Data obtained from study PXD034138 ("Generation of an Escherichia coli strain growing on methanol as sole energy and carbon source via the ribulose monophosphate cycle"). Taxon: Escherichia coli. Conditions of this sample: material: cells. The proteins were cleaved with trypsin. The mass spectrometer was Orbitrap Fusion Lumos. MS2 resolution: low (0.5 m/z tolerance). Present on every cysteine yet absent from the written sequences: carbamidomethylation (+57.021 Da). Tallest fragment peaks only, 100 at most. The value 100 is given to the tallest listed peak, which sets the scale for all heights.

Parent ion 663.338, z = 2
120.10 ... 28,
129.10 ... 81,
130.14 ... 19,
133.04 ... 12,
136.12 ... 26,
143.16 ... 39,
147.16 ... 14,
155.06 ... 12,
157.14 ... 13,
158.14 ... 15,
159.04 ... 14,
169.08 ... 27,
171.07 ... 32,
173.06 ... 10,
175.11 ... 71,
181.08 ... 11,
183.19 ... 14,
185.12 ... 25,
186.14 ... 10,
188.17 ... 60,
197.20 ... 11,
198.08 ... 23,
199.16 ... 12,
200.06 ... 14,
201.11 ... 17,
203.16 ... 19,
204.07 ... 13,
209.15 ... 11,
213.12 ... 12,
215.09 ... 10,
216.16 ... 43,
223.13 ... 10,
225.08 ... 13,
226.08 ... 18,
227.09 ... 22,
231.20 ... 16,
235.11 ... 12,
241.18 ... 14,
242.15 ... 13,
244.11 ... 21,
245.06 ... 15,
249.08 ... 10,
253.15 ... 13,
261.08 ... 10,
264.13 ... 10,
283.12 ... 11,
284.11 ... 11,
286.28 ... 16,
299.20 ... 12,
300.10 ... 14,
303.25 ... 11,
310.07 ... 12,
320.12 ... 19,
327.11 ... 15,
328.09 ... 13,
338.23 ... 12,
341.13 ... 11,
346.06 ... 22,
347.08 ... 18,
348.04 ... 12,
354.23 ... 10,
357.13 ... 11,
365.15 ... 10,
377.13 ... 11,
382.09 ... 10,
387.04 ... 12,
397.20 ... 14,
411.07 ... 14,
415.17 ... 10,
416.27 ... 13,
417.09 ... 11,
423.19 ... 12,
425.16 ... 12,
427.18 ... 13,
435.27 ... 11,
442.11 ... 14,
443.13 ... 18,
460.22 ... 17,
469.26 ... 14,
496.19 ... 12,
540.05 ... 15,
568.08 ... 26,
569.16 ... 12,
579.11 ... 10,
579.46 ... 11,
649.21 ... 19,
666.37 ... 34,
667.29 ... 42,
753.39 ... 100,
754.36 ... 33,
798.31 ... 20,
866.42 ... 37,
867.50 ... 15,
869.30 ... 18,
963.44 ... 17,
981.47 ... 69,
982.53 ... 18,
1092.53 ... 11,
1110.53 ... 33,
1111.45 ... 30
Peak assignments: 753.39 is y6 | 175.11 is y1 | 981.47 is y8 | 188.17 is a2 | 216.16 is b2 | 866.42 is y7 | 666.37 is y5 | 1110.53 is y9 | 754.36 is y6 13C | 136.12 is imm(Y) | 198.08 is b2-H2O | 982.53 is y8 13C | 443.13 is b4-NH3 | 460.22 is b4 | 327.11 is b3-H2O | 867.50 is y7 13C | 442.11 is b4-H2O | 416.27 is y3 | 1092.53 is y9-H2O | 303.25 is y2 | 579.46 is y4
Candidate: NTEDLSSYLKR, 0.99
Modified residues: none | Formula: C56H92N16O21 | Theoretical neutral mass: 1324.6623 Da | Cleavages seen: 9 of 10 | From protein: Carbamoyl phosphate synthase small chain (carA, P0A6F2) | Protein positions: 94-104 | Species: Escherichia coli | Neutral mass: 1324.661 Da | Order not shown by the fragments: N1-T2